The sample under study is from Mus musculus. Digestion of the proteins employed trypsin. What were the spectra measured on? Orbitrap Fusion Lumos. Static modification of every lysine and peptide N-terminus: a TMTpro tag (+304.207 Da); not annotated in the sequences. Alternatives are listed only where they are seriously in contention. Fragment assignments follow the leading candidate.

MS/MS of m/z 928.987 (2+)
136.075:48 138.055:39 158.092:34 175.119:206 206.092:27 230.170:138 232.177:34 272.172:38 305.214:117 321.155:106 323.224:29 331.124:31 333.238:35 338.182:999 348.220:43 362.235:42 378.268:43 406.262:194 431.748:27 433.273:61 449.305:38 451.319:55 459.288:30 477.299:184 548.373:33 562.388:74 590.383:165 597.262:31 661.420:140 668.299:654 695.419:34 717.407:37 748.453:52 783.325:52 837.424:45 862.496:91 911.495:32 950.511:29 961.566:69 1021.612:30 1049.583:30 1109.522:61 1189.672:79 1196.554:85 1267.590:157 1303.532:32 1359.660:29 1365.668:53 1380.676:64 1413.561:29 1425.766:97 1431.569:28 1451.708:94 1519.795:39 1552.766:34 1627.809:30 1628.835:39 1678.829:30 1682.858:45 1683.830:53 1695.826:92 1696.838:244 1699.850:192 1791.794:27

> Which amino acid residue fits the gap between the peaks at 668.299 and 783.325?
The difference is 115.026, which corresponds to aspartate (D), residue mass 115.027.

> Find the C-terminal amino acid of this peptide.
Arginine (R).

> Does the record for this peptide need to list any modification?
No, none to report.

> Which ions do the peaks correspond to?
{"y1": 175.119, "y2": 338.182, "y5": 597.262, "y6": 668.299, "y7": 783.325, "y11": 1109.522, "y12": 1196.554, "y13": 1267.590, "y14": 1380.676, "y15": 1451.708, "b1": 406.262, "b2": 477.299, "b3": 590.383, "b4": 661.420, "b5": 748.453, "b7": 862.496, "b8": 961.566, "b10": 1189.672, "b14": 1519.795, "b15": 1682.858, "y1-17": 158.092, "y2-17": 321.155, "b2-18": 459.288, "a1": 378.268, "a2": 449.305, "a3": 562.388, "internal-DASG": 331.124, "immonium Y": 136.075, "whole tag": 305.214}

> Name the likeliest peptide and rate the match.
1) TALASGGVLDASGDYR: very high, 99%